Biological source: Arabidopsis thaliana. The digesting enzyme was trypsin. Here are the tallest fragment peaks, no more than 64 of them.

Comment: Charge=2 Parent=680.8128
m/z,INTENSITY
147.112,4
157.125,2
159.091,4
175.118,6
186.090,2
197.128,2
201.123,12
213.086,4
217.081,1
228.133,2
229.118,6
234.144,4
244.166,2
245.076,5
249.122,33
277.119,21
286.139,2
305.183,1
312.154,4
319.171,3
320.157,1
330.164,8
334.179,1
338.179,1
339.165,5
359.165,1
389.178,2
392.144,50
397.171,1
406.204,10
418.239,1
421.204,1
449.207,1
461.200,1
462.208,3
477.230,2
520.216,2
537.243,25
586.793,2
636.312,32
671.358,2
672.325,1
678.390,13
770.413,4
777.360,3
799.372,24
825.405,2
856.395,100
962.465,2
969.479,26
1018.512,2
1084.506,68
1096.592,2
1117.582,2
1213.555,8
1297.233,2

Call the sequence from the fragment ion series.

The precursor, m/z 680.8128 with charge state 2+, has neutral mass 1359.611 Da.

Stepping through the y ions from the C-terminus, beginning from water plus a proton (19.018):
y1 175.118: +156.100 = R
y3 319.171: +144.053 = a mass that would fit G + S
y4 406.204: +87.033 = S
y5 537.243: +131.039 = M
y6 636.312: +99.069 = V
y7 799.372: +163.060 = Y
y8 856.395: +57.023 = G
y9 969.479: +113.084 = L/I
y10 1084.506: +115.027 = D
y11 1213.555: +129.049 = E
From the last y ion to the whole peptide (MH+): 147.06 = F

The b ions, taken from the N-terminus, build up from a proton (1.007):
b2 277.119: +276.112 = a mass that would fit E + F
b3 392.144: +115.025 = D

These singly charged ions give only part of the sequence: FEDLGYVMS<gap 144.053>R. L = Leu or Ile.

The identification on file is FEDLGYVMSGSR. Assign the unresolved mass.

Gap 144.053 -> GS (144.053)
The whole peptide comes to 1359.613 Da, against 1359.611 measured.

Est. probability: 0.99
Ion assignments:
* 175.118 = y1
* 201.123 = internal-DL-CO
* 217.081 = internal-ED-CO
* 229.118 = internal-DL
* 245.076 = internal-ED
* 249.122 = a2
* 277.119 = b2
* 286.139 = internal-DLG
* 319.171 = y3
* 320.157 = internal-GYV
* 389.178 = y4-NH3
* 392.144 = b3
* 406.204 = y4
* 520.216 = y5-NH3
* 537.243 = y5
* 636.312 = y6
* 799.372 = y7
* 856.395 = y8
* 969.479 = y9
* 1084.506 = y10
* 1213.555 = y11